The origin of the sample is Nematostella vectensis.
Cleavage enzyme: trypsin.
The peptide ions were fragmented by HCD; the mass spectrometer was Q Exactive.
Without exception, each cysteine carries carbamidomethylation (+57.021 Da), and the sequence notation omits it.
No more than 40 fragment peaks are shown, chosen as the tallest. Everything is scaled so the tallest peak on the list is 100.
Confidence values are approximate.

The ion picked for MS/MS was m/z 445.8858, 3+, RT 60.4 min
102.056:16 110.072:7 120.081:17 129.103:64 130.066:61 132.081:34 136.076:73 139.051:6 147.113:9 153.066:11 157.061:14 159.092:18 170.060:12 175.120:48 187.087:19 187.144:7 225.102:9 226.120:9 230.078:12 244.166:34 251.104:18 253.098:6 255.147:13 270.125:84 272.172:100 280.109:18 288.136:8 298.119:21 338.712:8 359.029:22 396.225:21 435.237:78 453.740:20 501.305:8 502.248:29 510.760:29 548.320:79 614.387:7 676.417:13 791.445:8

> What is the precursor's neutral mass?
In daltons, 1334.636, from (m/z − 1.00728) × 3.

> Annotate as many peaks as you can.
102.056 a(1)
136.076 Imm-Y
159.092 Imm-W
175.120 y(1)
230.078 internal ND
255.147 y(2)-NH3
272.172 y(2)
288.136 a(2)
298.119 b(2)-H2O
338.712 y(5)++
396.225 y(6)++
435.237 y(3)
453.740 y(7)++
502.248 y(8)-NH3++
510.760 y(8)++
548.320 y(4)
676.417 y(5)
791.445 y(6)

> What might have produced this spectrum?
EWNDDKLYPR, confident, 99%

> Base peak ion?
That peak, m/z 272.172, is y(2): the last 2 residues (PR), charge 1+.

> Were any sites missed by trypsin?
Yes: after K6 (1 in all).

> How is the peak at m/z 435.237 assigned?
Peak m/z 435.237 -> y(3): the last 3 residues (YPR), charge 1+.

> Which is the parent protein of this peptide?
GH18 domain-containing protein (NEMVEDRAFT_v1g177213, A7RFM3), residues 68 to 77; the same sequence is also encoded elsewhere (other genes: 1).